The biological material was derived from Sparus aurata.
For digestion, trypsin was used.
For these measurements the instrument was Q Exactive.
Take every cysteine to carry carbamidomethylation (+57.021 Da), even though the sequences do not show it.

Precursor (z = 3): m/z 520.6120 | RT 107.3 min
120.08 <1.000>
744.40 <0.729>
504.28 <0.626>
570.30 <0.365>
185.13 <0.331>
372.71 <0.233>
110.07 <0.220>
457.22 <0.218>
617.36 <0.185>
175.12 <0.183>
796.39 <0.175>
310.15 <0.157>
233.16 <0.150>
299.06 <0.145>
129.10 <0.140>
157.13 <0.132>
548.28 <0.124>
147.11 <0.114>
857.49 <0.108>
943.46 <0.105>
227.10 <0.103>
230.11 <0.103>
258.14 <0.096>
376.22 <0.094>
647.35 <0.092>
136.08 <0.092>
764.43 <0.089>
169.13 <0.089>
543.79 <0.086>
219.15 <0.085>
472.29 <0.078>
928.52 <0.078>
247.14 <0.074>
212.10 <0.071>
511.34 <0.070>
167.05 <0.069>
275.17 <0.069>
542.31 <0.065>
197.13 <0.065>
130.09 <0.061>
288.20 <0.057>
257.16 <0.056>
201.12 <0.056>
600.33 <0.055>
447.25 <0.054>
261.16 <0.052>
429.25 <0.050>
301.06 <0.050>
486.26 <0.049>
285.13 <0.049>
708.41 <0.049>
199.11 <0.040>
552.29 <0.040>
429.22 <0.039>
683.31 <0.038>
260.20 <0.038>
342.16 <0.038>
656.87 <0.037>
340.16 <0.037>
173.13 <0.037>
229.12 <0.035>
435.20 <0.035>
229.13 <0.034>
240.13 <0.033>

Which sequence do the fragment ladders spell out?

The precursor, m/z 520.6120 with charge state 3+, has neutral mass 1558.814 Da.

Take water plus a proton (19.018) as the start and read the y series from the C-terminus:
y1 147.11: +128.09 = K
y2 275.17: +128.06 = Q
y3 376.22: +101.05 = T
y4 447.25: +71.03 = A
y5 504.28: +57.03 = G
y6 617.36: +113.08 = L/I
y7 764.43: +147.07 = F
Between the last y ion and the whole peptide (MH+): 795.39 = a stretch of undetermined residues

Start at 1.007 (a proton) and follow the b series from the N-terminus:
b(n) 310.15: +309.14 = a stretch of undetermined residues
b(n) 457.22: +147.07 = F
b(n) 570.30: +113.08 = L/I
b(n) 796.39: +226.09 = maybe E + P; order not shown
b(n) 943.46: +147.07 = F

Partial sequence: {309.14}FL{226.09}FLGATQK. L = Leu or Ile.

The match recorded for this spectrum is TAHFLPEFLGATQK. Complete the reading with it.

309.14 Da is TAH, whose residues add up to 309.144.
226.09 Da is PE, whose residues add up to 226.095.
The peptide's calculated mass is 1558.814 Da.

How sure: 99%
Peak assignments:
110.07,immonium H
120.08,immonium F
129.10,y1-H2O
130.09,y1-NH3
147.11,y1
199.11,internal PE-CO
212.10,internal TQ-H2O
227.10,internal PE
230.11,internal TQ
233.16,internal FL-CO
257.16,y2-H2O
258.14,y2-NH3
261.16,internal FL
275.17,y2
285.13,internal HF
310.15,b3
376.22,y3
429.22,a4
429.25,y4-H2O
447.25,y4
457.22,b4
486.26,y5-H2O
504.28,y5
542.31,a5
543.79,y10-NH3^2
548.28,b10-H2O^2
552.29,b5-H2O
570.30,b5
600.33,y6-NH3
617.36,y6
764.43,y7
796.39,b7
943.46,b8